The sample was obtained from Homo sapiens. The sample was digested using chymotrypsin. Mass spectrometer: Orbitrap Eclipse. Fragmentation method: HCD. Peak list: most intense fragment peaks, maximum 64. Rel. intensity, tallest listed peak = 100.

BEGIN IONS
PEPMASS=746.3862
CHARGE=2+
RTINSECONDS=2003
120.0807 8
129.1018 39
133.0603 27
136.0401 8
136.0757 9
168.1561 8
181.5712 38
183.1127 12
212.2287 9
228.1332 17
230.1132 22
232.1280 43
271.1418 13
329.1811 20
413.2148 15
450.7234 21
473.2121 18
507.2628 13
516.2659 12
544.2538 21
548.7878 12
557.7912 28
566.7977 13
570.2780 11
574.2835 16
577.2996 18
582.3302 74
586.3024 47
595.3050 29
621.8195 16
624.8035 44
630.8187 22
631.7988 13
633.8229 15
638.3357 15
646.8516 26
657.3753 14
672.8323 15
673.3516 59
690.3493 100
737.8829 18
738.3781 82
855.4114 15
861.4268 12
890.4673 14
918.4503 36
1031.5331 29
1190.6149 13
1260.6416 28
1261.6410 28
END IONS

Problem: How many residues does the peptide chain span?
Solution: 16 residues in total.

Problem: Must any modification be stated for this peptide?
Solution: None.

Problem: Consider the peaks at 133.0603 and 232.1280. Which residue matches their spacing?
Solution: The separation is 99.0677, consistent with valine (V) at residue mass 99.0684.

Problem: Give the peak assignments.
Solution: 673.3516 [b7]; 586.3024 [b13-H2O^2]; 232.1280 [y2]; 918.4503 [b10]; 595.3050 [b13^2]; 1031.5331 [b11]; 1261.6410 [b14 isotope]; 557.7912 [b12-H2O^2]; 1260.6416 [b14]; 133.0603 [y1]; 630.8187 [b14^2]; 230.1132 [int(TGA)]; 450.7234 [b10-H2O^2]; 329.1811 [int(GLTG)]; 228.1332 [int(GAV)]; 621.8195 [b14-H2O^2]; 574.2835 [b6]; 566.7977 [b12^2]; 507.2628 [b11-H2O^2]; 861.4268 [b9]; 516.2659 [b11^2]

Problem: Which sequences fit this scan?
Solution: TGTKDAVSTGLTGAVN 99%